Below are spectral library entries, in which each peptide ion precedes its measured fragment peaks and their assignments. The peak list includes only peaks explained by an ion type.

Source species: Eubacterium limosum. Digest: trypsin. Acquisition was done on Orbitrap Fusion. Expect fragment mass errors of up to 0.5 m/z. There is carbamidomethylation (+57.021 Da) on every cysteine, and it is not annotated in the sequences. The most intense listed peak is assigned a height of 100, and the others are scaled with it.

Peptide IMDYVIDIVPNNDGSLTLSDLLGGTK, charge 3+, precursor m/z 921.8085
362.25:3 [y4],
622.35:3 [b5],
703.50:5 [y7],
704.47:2 [y7 iso1],
735.47:6 [b6],
736.43:2 [b6 iso1],
790.53:9 [y8],
791.53:3 [y8 iso1],
842.47:7 [y17-H2O 2+],
843.17:11 [y17-NH3 2+],
850.56:5 [b7],
851.55:100 [y17 2+],
901.00:33 [y18 2+],
903.57:5 [y9],
904.60:3 [y9 iso1],
963.57:22 [b8],
964.52:10 [b8 iso1],
1004.63:6 [y10],
1005.76:5 [y10 iso1],
1015.34:17 [y20 2+],
1044.61:3 [b9-H2O],
1045.56:1 [b9-H2O iso1],
1062.59:65 [b9],
1063.57:35 [b9 iso1],
1071.82:6 [y21 2+],
1201.86:5 [b22 2+]
Probability: 99%